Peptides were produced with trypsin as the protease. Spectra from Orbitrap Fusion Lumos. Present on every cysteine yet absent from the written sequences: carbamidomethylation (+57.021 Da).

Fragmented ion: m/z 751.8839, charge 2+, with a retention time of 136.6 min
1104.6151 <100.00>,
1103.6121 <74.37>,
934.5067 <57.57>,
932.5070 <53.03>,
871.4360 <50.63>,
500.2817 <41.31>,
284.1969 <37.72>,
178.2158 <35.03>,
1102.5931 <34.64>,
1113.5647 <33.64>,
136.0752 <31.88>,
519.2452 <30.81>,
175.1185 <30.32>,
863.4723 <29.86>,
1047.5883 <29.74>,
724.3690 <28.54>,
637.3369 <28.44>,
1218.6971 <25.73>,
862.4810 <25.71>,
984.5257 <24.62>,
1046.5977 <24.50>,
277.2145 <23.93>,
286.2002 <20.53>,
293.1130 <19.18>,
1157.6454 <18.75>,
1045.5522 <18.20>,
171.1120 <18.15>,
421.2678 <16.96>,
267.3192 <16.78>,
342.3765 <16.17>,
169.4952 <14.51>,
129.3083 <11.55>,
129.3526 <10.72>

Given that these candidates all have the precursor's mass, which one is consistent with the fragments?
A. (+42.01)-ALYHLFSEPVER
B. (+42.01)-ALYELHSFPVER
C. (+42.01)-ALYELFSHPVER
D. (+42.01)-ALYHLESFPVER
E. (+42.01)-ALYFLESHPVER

Best fit: C
Count the b and y ions that match: 3 for A, 6 for B, 8 for C, 3 for D and 5 for E.

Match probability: 0.99
Fragment assignments:
y7	871.4360
y4	500.2817
y9	1113.5647
imm(Y)	136.0752
b4	519.2452
y1	175.1185
y6	724.3690
y5	637.3369
y8	984.5257